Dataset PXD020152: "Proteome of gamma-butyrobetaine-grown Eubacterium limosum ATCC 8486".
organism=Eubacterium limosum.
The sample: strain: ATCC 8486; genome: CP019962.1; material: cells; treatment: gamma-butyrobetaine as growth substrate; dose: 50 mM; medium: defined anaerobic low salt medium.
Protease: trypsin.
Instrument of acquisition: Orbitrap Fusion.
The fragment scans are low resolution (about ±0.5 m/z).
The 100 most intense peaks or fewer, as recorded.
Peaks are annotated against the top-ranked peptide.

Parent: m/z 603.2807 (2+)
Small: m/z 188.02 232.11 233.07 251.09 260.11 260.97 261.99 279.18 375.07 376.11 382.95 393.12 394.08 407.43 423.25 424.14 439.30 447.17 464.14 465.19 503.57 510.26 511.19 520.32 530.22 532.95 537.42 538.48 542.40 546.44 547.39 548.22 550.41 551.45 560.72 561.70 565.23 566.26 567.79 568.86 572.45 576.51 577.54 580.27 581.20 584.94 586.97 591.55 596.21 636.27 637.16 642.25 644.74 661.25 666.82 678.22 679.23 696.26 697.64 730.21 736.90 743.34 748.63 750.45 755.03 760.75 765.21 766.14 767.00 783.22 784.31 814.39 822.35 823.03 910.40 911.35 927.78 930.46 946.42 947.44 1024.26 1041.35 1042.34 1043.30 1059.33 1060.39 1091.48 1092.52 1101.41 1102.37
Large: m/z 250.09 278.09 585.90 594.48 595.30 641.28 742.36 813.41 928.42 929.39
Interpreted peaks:
928.42  y8
594.48  precursor-H2O 2+
929.39  y8 isotope
250.09  a2
278.09  b2
813.41  y7
742.36  y6
641.28  y5
510.26  y4
546.44  y9 2+
814.39  y7 isotope
464.14  b4
393.12  b3
743.34  y6 isotope
423.25  y3
1059.33  b9
910.40  y8-H2O
260.97  b2-NH3
565.23  b5
511.19  y4 isotope
642.25  y5 isotope
696.26  b6
548.22  b5-NH3
1060.39  b9 isotope
375.07  b3-H2O
783.22  b7
1042.34  b9-NH3
678.22  b6-H2O
424.14  y3 isotope
566.26  b5 isotope
1043.30  b9-NH3 isotope
465.19  b4 isotope
394.08  b3 isotope
784.31  b7 isotope
Peptide matches:
- NYDATMSYLK (confidence 99%)
PTMs: none
Formula: C53H80N12O18S
Error: +2.8 ppm
Share of listed intensity explained: 74%
Cleavages seen: 8 of 9
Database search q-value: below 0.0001